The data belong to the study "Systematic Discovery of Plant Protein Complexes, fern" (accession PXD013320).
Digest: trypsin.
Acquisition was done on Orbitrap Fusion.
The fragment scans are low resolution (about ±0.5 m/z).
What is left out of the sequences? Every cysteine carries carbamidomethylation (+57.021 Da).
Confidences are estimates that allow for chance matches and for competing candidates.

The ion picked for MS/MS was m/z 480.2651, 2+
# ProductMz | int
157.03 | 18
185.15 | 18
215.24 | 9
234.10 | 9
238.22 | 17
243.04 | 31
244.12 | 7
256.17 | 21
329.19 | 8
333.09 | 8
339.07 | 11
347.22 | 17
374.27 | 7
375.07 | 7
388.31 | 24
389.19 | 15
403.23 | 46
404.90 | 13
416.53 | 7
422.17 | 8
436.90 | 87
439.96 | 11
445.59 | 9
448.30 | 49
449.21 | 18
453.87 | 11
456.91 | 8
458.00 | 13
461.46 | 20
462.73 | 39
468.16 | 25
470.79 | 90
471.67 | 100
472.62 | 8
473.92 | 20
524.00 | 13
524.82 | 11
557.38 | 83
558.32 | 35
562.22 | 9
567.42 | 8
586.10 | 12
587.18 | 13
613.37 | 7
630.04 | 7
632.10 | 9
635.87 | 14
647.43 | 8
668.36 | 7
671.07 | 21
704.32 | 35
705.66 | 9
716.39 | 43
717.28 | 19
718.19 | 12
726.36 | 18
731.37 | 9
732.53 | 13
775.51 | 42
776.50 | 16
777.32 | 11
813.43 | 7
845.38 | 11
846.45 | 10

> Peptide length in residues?
A total of 9 residues.

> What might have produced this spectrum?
{"SPAM(ox)PILSK": 0.99}

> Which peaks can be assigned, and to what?
234.10,y2
347.22,y3
557.38,y5
704.32,y6
775.51,y7
388.31,y7^2
436.90,y8^2
185.15,b2
256.17,b3
403.23,b4
613.37,b6
726.36,b7
813.43,b8
238.22,b3-18
157.03,a2
471.67,precursor-18^2
558.32,y5 13C
776.50,y7 13C

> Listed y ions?
y2, y3, y5, y6, y7 and y8.

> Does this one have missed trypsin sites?
No, none.

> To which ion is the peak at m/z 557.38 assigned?
That's y5 at m/z 557.38, in other words the last 5 residues (PILSK), charge 1+.